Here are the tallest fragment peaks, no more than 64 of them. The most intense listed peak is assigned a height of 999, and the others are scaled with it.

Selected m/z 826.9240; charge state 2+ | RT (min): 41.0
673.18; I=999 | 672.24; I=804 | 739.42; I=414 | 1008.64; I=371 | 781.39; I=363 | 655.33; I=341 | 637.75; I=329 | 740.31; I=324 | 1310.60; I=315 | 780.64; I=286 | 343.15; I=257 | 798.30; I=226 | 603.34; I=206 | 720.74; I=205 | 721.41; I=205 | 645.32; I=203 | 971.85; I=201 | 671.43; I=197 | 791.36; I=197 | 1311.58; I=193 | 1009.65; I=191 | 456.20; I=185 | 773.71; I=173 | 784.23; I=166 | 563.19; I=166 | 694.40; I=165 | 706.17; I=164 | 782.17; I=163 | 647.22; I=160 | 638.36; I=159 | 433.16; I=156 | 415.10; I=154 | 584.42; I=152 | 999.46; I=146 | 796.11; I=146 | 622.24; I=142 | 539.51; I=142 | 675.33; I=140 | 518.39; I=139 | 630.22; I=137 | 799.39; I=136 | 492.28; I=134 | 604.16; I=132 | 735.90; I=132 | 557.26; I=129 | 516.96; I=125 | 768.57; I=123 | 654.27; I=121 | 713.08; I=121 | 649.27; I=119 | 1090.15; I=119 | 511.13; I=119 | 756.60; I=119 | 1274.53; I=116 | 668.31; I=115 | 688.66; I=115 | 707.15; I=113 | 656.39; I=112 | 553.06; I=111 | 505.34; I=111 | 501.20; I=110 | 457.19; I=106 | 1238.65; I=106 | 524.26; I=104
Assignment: IVMADDPQQAQLPAR (90%) or LVMADDPQQAQLPAR (10%)
Formula: C70H117N21O23S
Precursor mass error: -1.1 ppm
Share of listed intensity explained: 22%
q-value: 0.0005
Source protein: G10 protein (TCDM_06572, V5AWF3)
Residues: 119-133
Protein's organism: Trypanosoma cruzi
Observed mass: 1651.833 Da
Order not fixed by the main ion series: I1-A4, P7-Q9, Q11-L12, P13-R15
Fragment assignments under the best match: {"343.15": "y3", "415.10": "b4", "456.20": "y4 or y8++", "584.42": "y5", "638.36": "y6-NH3", "645.32": "b6", "655.33": "y6", "656.39": "y6 iso1", "1008.64": "y9", "1009.65": "y9 iso1", "1238.65": "y11", "1310.60": "b12", "1311.58": "b12 iso1"}

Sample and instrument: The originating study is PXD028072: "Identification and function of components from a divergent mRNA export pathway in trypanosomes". Species: Trypanosoma cruzi Dm28c. Conditions of this sample: strain: Dm28c; treatment: pull-down bait TceIF4AIII. Protease used: trypsin. Instrument = LTQ Orbitrap XL ETD. Expect fragment mass errors of up to 0.5 m/z.